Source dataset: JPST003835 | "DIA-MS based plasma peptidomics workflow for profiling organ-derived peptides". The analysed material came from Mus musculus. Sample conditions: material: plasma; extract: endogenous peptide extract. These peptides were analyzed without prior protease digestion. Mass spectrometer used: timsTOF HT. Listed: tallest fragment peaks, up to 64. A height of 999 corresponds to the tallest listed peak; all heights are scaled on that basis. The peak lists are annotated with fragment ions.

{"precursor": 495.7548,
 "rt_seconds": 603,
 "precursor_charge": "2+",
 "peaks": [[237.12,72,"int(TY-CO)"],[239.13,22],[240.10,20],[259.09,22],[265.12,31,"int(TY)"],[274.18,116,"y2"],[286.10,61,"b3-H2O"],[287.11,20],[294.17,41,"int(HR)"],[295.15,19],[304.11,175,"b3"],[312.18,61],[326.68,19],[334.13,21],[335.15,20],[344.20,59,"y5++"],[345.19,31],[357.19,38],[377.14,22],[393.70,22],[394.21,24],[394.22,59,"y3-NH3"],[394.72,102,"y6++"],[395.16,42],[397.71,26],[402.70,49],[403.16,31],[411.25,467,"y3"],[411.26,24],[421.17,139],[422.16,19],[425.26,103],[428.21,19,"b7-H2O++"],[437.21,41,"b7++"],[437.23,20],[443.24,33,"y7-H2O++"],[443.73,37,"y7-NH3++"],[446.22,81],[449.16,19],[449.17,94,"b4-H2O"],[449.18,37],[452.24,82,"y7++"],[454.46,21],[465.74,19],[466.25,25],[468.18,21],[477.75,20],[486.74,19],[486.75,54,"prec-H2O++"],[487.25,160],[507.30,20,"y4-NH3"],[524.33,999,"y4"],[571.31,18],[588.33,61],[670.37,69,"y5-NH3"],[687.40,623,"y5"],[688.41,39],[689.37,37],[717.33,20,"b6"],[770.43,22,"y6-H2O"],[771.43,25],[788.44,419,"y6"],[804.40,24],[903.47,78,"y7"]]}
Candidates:
  SDTYLHRV [99%]
PTMs: none
Molecular formula: C43H67N13O14
Monoisotopic mass: 989.4930 Da
Mass error: +2.0 ppm
Intensity explained: 73%
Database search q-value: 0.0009
Order not shown by the fragments: none